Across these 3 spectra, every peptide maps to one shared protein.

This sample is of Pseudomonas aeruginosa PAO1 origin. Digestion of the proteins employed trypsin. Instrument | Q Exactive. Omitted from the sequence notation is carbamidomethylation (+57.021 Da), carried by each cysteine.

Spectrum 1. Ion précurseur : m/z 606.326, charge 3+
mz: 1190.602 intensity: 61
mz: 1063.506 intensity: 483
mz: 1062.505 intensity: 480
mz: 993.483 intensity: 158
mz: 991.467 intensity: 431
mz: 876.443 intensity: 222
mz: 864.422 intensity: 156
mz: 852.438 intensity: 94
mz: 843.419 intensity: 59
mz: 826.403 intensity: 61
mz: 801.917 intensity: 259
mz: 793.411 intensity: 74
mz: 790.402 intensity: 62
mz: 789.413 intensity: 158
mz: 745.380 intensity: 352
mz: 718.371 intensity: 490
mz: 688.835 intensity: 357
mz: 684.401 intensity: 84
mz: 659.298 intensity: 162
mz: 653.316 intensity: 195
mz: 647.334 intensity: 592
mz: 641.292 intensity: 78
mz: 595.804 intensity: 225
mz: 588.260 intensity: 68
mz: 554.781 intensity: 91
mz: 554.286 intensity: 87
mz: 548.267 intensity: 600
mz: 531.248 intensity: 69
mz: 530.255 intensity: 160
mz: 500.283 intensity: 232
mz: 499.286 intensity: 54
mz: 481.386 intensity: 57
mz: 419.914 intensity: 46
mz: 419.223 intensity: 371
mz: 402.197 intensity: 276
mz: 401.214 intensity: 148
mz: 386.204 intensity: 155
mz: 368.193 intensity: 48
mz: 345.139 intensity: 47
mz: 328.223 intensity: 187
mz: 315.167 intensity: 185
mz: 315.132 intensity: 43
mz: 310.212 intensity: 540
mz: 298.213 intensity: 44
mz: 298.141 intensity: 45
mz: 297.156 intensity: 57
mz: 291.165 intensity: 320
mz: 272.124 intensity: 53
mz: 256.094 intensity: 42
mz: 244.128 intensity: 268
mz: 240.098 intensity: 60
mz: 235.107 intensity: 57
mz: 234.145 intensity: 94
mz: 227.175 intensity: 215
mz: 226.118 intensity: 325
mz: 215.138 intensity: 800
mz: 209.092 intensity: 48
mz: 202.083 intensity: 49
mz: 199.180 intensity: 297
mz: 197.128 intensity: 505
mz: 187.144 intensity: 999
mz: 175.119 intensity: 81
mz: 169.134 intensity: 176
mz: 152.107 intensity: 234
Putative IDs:
1. LTLLADKADSAAVEQGSK - 99%
Fragment assignments: y(2) at 234.145, y(3) at 291.165, y(4) at 419.223, y(5) at 548.267, y(6) at 647.334, y(7) at 718.371, y(8) at 789.413, y(9) at 876.443, y(10) at 991.467, y(11) at 1062.505, y(12) at 1190.602, y(12)++ at 595.804, y(13)++ at 653.316, y(14)++ at 688.835, y(15)++ at 745.380, y(16)++ at 801.917, y(17)++ at 852.438, b(2) at 215.138, b(3) at 328.223, y(4)-H2O at 401.214, y(4)-NH3 at 402.197, y(5)-H2O at 530.255, y(6)-H2O++ at 315.167, y(8)-H2O++ at 386.204, y(16)-NH3++ at 793.411, b(2)-H2O at 197.128, b(3)-H2O at 310.212, a(2) at 187.144, internal LL-CO at 199.180, internal LL at 227.175, internal DK at 244.128, internal LLA at 298.213, internal EQG at 315.132, internal ADSA at 345.139, y(11) 13C at 1063.506

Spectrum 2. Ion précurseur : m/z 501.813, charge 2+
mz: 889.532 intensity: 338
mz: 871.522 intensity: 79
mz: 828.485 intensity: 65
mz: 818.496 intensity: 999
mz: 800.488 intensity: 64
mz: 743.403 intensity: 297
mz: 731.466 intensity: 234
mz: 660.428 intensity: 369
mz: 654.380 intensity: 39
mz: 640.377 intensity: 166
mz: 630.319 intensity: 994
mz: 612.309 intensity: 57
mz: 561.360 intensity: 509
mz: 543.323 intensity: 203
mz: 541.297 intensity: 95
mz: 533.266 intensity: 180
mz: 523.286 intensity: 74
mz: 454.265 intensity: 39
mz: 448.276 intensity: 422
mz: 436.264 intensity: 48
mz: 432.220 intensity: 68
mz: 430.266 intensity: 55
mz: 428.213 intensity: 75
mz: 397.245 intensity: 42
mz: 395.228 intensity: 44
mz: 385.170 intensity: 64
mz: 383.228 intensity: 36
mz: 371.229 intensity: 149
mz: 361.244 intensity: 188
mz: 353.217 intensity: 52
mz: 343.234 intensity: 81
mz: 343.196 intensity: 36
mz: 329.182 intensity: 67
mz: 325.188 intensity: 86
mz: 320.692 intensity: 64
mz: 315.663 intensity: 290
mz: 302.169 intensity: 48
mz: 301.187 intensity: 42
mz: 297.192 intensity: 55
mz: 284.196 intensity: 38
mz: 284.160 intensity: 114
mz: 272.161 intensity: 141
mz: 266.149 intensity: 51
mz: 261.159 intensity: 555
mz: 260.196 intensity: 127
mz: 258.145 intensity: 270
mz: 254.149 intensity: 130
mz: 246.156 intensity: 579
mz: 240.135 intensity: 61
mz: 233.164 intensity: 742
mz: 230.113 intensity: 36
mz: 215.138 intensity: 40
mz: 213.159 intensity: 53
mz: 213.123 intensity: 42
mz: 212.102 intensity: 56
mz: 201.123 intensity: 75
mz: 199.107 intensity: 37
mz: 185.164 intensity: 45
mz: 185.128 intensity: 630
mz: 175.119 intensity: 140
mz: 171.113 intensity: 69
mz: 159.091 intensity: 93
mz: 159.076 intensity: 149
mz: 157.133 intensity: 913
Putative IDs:
1. LASAVLSTLK - 99%
Fragment assignments: y(2) at 260.196, y(3) at 361.244, y(4) at 448.276, y(5) at 561.360, y(6) at 660.428, y(7) at 731.466, y(8) at 818.496, y(9) at 889.532, b(2) at 185.128, b(3) at 272.161, b(4) at 343.196, y(3)-H2O at 343.234, y(4)-H2O at 430.266, y(8)-H2O at 800.488, y(9)-H2O at 871.522, y(9)-H2O++ at 436.264, b(3)-H2O at 254.149, b(4)-H2O at 325.188, a(2) at 157.133, internal AS at 159.076, internal AV at 171.113, internal VL-CO at 185.164, internal LS at 201.123, internal ASA-H2O at 212.102, internal VL at 213.159, internal TL at 215.138, internal ASA at 230.113, internal SAV-H2O at 240.135, internal SAV at 258.145, internal LST-H2O at 284.160, internal AVL at 284.196, internal LST at 302.169, internal ASAV at 329.182, internal SAVL at 371.229

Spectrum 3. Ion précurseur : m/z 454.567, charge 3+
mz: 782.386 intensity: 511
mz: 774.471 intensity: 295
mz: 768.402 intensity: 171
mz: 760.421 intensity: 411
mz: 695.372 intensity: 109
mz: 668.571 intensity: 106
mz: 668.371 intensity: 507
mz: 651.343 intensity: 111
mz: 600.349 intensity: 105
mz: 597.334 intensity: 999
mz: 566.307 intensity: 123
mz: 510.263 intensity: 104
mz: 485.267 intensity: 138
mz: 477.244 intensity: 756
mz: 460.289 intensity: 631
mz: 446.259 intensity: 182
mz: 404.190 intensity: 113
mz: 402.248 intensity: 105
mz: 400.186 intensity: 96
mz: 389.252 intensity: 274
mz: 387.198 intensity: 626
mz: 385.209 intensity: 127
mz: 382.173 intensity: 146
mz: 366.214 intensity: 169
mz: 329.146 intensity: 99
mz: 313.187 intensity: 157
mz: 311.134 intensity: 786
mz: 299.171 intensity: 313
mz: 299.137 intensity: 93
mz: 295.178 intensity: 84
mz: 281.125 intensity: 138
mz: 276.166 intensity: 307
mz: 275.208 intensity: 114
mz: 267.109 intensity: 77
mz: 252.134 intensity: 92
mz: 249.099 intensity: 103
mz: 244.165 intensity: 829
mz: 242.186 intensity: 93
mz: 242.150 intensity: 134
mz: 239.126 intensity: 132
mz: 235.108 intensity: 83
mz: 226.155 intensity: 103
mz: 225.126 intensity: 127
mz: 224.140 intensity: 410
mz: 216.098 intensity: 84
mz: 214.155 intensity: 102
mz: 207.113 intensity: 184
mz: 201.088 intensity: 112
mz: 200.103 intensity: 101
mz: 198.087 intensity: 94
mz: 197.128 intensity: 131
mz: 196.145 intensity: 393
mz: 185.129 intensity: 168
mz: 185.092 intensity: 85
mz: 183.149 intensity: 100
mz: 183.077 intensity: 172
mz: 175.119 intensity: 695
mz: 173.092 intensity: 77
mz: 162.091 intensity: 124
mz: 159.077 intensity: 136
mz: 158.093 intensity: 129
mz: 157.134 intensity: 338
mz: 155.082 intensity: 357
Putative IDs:
1. EAQAIANGM(ox)ALTR - 99%
Fragment assignments: y(1) at 175.119, y(2) at 276.166, y(3) at 389.252, y(4) at 460.289, b(2) at 201.088, b(3) at 329.146, b(4) at 400.186, y(1)-NH3 at 158.093, y(6)-CH4SO at 600.349, b(2)-H2O at 183.077, b(3)-H2O at 311.134, b(4)-H2O at 382.173, a(2) at 173.092, internal IAN at 299.171, internal QAI at 313.187

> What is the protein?
Cytosol aminopeptidase (pepA, O68822).

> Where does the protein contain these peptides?
LASAVLSTLK (92-101), LTLLADKADSAAVEQGSK (156-173), EAQAIANGMALTR (174-186).

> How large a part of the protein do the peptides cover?
The coverage comes to 41 of 495 residues, or 8%.